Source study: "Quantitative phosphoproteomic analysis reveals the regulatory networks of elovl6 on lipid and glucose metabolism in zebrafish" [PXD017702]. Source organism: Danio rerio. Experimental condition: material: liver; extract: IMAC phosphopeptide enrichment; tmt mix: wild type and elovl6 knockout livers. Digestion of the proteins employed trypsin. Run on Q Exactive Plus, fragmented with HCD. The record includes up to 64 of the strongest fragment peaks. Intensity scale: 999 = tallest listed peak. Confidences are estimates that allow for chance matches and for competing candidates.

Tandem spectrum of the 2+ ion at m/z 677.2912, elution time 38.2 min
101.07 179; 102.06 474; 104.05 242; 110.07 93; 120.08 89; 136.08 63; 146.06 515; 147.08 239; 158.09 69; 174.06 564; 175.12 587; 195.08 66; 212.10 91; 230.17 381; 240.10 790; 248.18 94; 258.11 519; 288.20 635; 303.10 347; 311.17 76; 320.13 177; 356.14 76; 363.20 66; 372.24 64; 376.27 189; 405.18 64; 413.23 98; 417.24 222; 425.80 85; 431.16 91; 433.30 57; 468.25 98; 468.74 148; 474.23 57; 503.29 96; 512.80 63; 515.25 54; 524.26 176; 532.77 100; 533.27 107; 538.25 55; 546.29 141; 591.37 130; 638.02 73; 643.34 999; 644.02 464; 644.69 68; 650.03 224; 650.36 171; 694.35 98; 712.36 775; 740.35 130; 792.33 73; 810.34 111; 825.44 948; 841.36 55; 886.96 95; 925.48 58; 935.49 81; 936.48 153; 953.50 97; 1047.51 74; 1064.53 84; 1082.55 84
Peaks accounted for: y1 +R (175.12), y2 +I (288.20), y3 +E (417.24), y4 +E (546.29), y5 +P (643.34), y6 +S(ph) (810.34), b1 +(ac)-M (174.06), b2 +E (303.10), b3 +Q (431.16), y1-NH3 (158.09), y6-H3PO4 (712.36), y6-H2O (792.33), y7-H3PO4 (825.44), y7-H3PO4++ (413.23), y8-H3PO4 (953.50), y9-H3PO4 (1082.55), a1 (146.06), internal EQ-H2O (240.10), internal EQ (258.11), internal PEE (356.14), immonium Q (101.07), immonium E (102.06), immonium M (104.05)
Sequence: (ac)-MEQLS(ph)PEEIR, almost certain
Mods: acetylation on the N-terminus and phosphorylation on S5
Elemental formula: C53H89N14O23PS
Monoisotopic mass: 1352.5683 Da
Protein: Ubiquitin conjugation factor E4 B (ube4b, A0A8M9PKI9)
Taxon: Danio rerio
Precursor neutral mass: 1352.568 Da
Stretches of unproven order: none